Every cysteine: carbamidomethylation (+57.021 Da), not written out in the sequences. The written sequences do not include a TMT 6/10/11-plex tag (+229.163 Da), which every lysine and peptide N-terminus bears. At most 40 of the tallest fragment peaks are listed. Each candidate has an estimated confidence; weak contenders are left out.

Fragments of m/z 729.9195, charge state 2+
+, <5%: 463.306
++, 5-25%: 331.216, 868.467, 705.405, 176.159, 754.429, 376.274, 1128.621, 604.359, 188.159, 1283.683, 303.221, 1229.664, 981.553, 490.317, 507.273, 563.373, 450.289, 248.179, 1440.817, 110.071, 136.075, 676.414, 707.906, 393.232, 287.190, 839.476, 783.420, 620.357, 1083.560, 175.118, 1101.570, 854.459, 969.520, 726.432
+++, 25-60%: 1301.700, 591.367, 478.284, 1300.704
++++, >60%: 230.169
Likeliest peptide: TFLYTNNK (confidence 0.99)
Monoisotopic mass: 1457.8284 Da | Precursor mass error: -2.7 ppm | Source protein: Actin-interacting protein 1 (NEMVEDRAFT_v1g164461, A7RZB4) | Position in protein: 31-38 | Species: Nematostella vectensis | Observed mass: 1457.824 Da | Residues the ladder does not order: none
Explained peaks: 230.17: intact tag; 591.37: b3; 478.28: b2; 331.22: b1; 868.47: y5; 705.41: y4; 754.43: b4; 376.27: y1; 1128.62: y7; 604.36: y3; 303.22: a1; 981.55: y6; 490.32: y2; 563.37: a3; 450.29: a2; 136.08: imm. Y; 1083.56: b7; 969.52: b6; 726.43: a4

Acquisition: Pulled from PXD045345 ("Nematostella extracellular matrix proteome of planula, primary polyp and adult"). Organism: Nematostella vectensis. The sample: material: decellularized mesoglea (extracellular matrix). Digestion protease: trypsin. Spectrometer: Q Exactive.